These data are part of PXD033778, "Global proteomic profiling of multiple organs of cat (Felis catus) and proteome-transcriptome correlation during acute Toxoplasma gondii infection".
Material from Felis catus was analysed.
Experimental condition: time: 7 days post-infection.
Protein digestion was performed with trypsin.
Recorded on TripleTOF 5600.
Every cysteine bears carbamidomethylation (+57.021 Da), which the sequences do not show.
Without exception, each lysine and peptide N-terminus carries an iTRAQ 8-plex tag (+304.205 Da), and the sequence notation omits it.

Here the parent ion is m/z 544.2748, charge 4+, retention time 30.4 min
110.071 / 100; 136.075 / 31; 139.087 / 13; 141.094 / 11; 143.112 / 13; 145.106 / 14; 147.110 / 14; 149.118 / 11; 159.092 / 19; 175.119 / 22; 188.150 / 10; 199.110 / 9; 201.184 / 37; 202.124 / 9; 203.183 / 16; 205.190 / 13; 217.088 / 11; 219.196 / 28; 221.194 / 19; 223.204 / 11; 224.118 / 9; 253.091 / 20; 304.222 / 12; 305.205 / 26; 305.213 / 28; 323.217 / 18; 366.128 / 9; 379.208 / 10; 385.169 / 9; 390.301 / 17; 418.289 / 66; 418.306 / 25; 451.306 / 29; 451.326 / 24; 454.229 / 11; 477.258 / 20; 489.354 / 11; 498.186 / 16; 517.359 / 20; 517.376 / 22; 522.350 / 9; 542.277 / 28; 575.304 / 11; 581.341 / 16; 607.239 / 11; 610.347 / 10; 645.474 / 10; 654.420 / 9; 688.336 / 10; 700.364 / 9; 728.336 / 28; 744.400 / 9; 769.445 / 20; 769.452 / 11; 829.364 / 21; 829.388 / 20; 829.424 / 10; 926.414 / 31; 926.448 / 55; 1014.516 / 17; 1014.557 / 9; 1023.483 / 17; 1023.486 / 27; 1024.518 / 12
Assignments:
y1: 175.119
y3: 379.208
y4: 542.277
y6: 728.336
y7: 829.388
y8: 926.448
y9: 1023.486
y14²⁺: 829.364
b1: 418.289
b2: 517.359
b3: 654.420
b4: 769.452
b6: 1014.516
a1: 390.301
int(PTGE): 385.169
immonium H: 110.071
immonium Y: 136.075
intact tag: 305.213
Best hit: LVHDMNHPPTGEYFGR
Match probability: 99%
Mods: only the fixed ones
Elemental formula: C90[13C]7H144N27[15N]O27S
Theoretical neutral mass: 2173.0682 Da
Intensity explained: 43%
Backbone bonds with an ion: 12 of 15
Measured neutral mass: 2173.070 Da
Stretches of unproven order: M5-N6, G11-E12, F14-G15